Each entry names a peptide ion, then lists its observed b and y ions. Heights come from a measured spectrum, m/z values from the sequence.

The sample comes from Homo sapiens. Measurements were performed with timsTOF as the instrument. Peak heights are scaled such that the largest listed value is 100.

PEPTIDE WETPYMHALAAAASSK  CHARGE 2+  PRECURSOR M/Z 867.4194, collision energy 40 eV
316.129 49 b2
392.214 42 y4
417.177 100 b3
514.230 33 b4
534.288 46 y6
605.325 51 y7
677.293 69 b5
718.409 78 y8
789.446 28 y9
808.333 46 b6
926.505 65 y10
945.392 25 b7
1016.429 33 b8
1057.546 31 y11
1129.514 29 b9
1200.551 31 b10
1220.609 52 y12
1271.588 24 b11
1317.662 31 y13
1413.662 55 b13
1418.710 27 y14

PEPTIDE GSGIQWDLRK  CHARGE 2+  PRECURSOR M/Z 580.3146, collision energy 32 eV
303.214 14 y2
315.166 17 b4
416.298 60 y3
443.225 24 b5
531.325 38 y4
629.304 16 b6
717.404 100 y5
744.331 22 b7
845.463 92 y6
958.547 7 y7
1013.516 13 b9
1015.568 17 y8

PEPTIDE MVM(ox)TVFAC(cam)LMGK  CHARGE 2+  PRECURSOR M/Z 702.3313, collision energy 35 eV
204.134 31 y2
335.175 24 y3
378.152 19 b3
448.259 29 y4
479.199 15 b4
578.268 33 b5
608.289 11 y5
679.327 37 y6
725.336 8 b6
796.373 11 b7
826.395 100 y7
925.463 40 y8
1026.511 44 y9
1173.547 12 y10

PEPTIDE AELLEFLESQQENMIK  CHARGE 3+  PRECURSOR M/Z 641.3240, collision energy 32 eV
314.171 63 b3
427.255 78 b4
489.240 73 y8^2
505.280 74 y4
553.761 80 y9^2
556.298 49 b5
634.323 40 y5
703.366 68 b6
762.381 48 y6
816.450 64 b7
890.440 22 y7
945.493 51 b8
977.472 100 y8
1106.515 19 y9
1219.599 28 y10
1366.667 33 y11

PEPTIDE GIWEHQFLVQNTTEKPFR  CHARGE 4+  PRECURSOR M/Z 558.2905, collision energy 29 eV
389.216 35 y6^2
419.240 100 y3
439.740 52 y7^2
496.762 50 y8^2
547.335 30 y4
560.791 32 y9^2
610.325 86 y10^2
666.867 42 y11^2
676.378 15 y5
727.365 66 b12^2
740.401 48 y12^2
751.352 30 b6
777.425 38 y6
804.431 92 y13^2
842.410 23 b14^2
872.960 28 y14^2
878.473 25 y7
898.421 38 b7
992.516 33 y8
1011.505 23 b8
1120.575 25 y9

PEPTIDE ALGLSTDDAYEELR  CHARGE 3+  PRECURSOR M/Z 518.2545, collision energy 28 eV
242.150 44 b3
288.203 18 y2
546.288 68 y4
656.307 32 y11^2
709.352 100 y5
844.405 19 b9
1007.468 22 b10

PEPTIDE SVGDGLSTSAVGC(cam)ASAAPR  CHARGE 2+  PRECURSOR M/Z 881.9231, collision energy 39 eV
414.246 36 y4
416.178 37 b5
501.278 63 y5
529.262 69 b6
572.315 82 y6
616.294 98 b7
732.346 93 y7
789.367 53 y8
804.373 100 b9
888.436 59 y9
959.473 98 y10
974.479 32 b11
1046.505 24 y11
1147.552 37 y12
1234.584 21 y13
1420.637 82 b16
1519.717 41 y16

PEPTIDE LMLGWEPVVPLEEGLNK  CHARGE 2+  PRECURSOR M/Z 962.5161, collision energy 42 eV
245.132 29 b2
261.156 48 y2
358.216 22 b3
374.240 14 y3
415.237 31 b4
431.261 14 y4
560.304 23 y5
601.317 56 b5
689.346 29 y6
730.359 100 b6
802.430 30 y7
899.483 37 y8
926.480 17 b8
998.552 30 y9
1025.549 26 b9
1097.620 18 y10
1122.602 20 b10
1194.673 68 y11
1235.686 13 b11
1323.715 29 y12
1493.771 25 b13
1509.795 24 y13
1566.816 13 y14
1663.876 18 b15

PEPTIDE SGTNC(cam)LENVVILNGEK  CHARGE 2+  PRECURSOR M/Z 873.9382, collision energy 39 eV
333.177 61 y3
360.151 49 b4
447.220 57 y4
520.182 89 b5
560.304 84 y5
633.266 60 b6
673.388 100 y6
762.309 40 b7
772.456 87 y7
871.525 28 y8
975.420 22 b9
985.568 64 y9
1074.488 65 b10
1114.610 25 y10
1187.573 25 b11
1227.694 22 y11
1300.657 31 b12
1387.725 39 y12

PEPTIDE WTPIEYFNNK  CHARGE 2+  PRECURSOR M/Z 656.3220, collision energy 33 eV
261.156 91 y2
385.187 56 b3
498.271 64 b4
627.314 100 b5
814.373 94 y6
927.457 52 y7
1024.510 90 y8
1125.557 62 y9

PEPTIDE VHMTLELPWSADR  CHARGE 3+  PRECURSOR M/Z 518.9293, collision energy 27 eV
237.135 47 b2
366.177 42 y6^2
412.720 31 b7^2
422.719 84 y7^2
448.215 55 y4
469.223 31 b4
582.307 22 b5
634.294 100 y5
711.349 34 b6
731.347 49 y6
824.433 84 b7
844.431 20 y7